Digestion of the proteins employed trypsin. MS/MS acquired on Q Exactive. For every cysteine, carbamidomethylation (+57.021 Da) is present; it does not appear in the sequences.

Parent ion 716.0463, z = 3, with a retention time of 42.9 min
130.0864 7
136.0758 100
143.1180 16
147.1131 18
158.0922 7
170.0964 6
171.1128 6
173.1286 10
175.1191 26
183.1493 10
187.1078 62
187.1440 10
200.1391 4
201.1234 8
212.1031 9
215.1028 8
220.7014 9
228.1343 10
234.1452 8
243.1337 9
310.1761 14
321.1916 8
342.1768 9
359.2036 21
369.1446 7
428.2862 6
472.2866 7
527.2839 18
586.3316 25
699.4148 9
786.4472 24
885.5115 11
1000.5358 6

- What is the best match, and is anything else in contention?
  1. DVPNHKDLNLDVSINLPSR | near certain

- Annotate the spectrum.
  158.0922 (y1-NH3), 173.1286 (int(SI-CO)), 175.1191 (y1), 187.1078 (a2), 201.1234 (int(SI)), 212.1031 (int(PN)), 215.1028 (b2), 228.1343 (y4-NH3++), 342.1768 (y3-NH3), 359.2036 (y3), 472.2866 (y4), 586.3316 (y5), 699.4148 (y6), 786.4472 (y7), 885.5115 (y8), 1000.5358 (y9)

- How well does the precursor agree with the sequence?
  m/z calculated: 716.0466. Resulting error: -0.4 ppm.

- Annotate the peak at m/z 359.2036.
  Peak at m/z 359.2036, assigned y3: the last 3 residues (PSR), charge 1+.